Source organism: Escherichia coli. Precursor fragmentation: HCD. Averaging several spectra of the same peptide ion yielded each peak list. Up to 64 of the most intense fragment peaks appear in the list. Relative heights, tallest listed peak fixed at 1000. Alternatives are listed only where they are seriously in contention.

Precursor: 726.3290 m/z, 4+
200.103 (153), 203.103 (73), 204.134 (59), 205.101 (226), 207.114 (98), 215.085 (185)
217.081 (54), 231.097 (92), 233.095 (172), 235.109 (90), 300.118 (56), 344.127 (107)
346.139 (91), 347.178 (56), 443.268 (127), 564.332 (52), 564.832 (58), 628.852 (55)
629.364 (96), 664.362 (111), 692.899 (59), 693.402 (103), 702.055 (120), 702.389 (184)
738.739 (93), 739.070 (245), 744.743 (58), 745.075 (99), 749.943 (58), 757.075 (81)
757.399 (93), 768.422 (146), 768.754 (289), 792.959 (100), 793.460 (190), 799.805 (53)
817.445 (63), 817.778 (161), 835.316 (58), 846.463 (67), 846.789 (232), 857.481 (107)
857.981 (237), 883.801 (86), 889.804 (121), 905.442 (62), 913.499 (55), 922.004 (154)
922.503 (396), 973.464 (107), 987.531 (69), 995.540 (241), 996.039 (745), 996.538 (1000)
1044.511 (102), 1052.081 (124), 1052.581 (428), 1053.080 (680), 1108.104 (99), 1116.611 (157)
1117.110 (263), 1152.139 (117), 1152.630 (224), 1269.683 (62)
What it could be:
  AAGYELGKDITLAM(ox)DC(cys)AASEFYKDGK [uncertain]
Matched peaks: 204.13: y(2) | 757.40: y(6) | 973.46: y(8) | 1044.51: y(9) | 200.10: b(3) | 905.44: b(9)